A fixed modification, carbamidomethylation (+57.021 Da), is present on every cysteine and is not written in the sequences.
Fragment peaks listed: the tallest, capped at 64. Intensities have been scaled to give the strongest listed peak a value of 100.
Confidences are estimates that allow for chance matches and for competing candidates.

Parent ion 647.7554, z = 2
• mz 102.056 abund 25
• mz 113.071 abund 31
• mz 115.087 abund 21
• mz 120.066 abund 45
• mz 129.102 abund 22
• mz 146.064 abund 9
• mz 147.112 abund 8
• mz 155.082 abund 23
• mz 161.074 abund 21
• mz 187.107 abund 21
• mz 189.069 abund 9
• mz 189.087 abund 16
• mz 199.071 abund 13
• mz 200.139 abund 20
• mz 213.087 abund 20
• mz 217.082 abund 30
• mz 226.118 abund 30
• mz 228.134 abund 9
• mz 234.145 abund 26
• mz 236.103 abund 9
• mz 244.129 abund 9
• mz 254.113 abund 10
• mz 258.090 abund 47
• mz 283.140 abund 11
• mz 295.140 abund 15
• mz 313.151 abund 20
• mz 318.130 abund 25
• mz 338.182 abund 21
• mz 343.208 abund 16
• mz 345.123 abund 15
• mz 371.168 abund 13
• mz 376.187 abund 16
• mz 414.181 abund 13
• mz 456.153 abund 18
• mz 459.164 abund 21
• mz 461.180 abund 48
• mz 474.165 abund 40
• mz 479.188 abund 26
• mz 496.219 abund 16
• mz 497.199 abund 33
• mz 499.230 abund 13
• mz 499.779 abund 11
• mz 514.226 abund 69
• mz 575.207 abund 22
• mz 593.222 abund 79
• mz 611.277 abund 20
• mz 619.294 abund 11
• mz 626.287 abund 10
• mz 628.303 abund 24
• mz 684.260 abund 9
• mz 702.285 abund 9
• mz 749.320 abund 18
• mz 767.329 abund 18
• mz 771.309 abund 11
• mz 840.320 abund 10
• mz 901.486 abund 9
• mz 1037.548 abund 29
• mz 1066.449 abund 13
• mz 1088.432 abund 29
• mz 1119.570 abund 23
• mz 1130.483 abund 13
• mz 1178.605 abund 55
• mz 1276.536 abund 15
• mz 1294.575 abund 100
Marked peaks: y1 +T (120.066) | y5 (593.222) | b2 +GM (189.069) | b5 +PGA (414.181) | b8 +SSN (702.285) | y1-H2O (102.056) | y3-H2O (318.130) | y11-H2O (1088.432) | a2 (161.074)
Peptide: GMPGASSNPCSET
Confidence: 90%
Other candidates: none found
Mods: only the fixed ones | Mass error: -0.2 ppm | Bond coverage: 4 of 12 | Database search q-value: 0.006 | Protein: Carboxypeptidase A1 (Cpa1, Q7TPZ8) | Position in protein: 262-274 | Protein's organism: Mus musculus | Precursor neutral mass: 1293.496 Da | Stretches of unproven order: G1-M2, P3-A5, S6-N8, P9-E12

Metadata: The sample comes from Mus musculus. No enzymatic digestion preceded the measurement of these peptides. Instrument of acquisition: Q Exactive.